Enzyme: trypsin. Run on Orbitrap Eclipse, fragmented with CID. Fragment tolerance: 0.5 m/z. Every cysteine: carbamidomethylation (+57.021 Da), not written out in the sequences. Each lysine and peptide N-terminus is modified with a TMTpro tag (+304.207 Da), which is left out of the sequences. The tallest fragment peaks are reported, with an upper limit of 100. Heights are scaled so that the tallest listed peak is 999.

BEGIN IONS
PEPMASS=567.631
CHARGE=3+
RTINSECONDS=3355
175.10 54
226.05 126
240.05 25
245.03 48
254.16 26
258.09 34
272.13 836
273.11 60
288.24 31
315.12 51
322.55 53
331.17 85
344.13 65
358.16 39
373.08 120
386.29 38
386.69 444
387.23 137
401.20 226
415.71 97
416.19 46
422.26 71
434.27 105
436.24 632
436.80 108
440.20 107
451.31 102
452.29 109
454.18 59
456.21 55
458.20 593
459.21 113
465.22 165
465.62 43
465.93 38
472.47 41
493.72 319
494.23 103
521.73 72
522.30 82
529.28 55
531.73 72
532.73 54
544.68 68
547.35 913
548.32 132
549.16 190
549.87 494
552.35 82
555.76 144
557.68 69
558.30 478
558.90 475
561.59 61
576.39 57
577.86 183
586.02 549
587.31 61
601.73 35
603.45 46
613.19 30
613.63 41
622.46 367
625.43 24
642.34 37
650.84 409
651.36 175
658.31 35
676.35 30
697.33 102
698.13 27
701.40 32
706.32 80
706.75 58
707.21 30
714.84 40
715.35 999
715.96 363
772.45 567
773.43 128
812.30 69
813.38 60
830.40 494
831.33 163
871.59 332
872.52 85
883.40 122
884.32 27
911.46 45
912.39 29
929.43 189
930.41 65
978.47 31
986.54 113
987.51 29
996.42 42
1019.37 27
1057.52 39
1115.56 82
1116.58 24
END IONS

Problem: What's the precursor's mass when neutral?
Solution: 1699.871 Da, calculated as (m/z − 1.00728) × 3.

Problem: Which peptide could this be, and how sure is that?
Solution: {"ELPQVDEQGEPR": 0.99}

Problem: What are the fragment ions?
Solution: y1 (175.10), y2-18 (254.16), y2 (272.13), y6^2 (358.16), y3 (401.20), y7^2 (415.71), b1 (434.27), y4-18 (440.20), y4 (458.20), y4 13C (459.21), y8^2 (465.22), b6^2 (493.72), b2 (547.35), b2 13C (548.32), b7^2 (558.30), y10^2 (577.86), b8^2 (622.46), b9^2 (650.84), y6-18 (697.33), y6-18 13C (698.13), y6 or b10^2 (715.35), b4 (772.45), b4 13C (773.43), y7 (830.40), y7 13C (831.33), b5 (871.59), b5 13C (872.52), y8-18 (911.46), y8 (929.43), y8 13C (930.41), b6 (986.54), b6 13C (987.51), y9 (1057.52), b7 (1115.56), b7 13C (1116.58)

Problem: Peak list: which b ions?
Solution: b1, b2, b4, b5, b6, b7, b8 and b9.